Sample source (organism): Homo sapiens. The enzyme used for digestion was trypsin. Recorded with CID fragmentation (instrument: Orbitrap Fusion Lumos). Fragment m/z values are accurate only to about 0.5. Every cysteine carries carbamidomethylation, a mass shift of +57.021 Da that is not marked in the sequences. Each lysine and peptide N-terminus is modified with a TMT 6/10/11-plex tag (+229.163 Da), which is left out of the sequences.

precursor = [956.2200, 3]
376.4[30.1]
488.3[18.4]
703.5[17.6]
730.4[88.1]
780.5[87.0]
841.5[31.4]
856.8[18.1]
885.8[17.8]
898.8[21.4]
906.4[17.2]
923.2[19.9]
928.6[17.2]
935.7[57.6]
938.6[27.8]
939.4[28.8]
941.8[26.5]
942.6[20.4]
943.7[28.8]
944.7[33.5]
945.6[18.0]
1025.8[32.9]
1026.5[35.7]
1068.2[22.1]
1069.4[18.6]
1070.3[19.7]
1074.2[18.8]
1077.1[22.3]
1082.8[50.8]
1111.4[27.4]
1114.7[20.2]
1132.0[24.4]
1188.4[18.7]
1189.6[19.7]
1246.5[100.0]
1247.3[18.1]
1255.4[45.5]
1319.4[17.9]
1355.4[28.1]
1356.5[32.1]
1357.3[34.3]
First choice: QVTTAEN[+0.9840]LKDQTVYIVLDK
Confidence: 80%
Runners-up: something else (prob. 20%)
Neutral mass: 2865.638 Da
Identified fragments: {"y1": 376.4, "y4": 703.5, "b5": 730.4, "b10 2+": 780.5, "b6-H2O": 841.5, "b13-H2O 2+": 935.7, "b13 2+": 944.7, "b14 2+": 1026.5, "b15 2+": 1082.8, "b16 2+": 1132.0, "b18 2+": 1246.5, "y18 2+": 1255.4}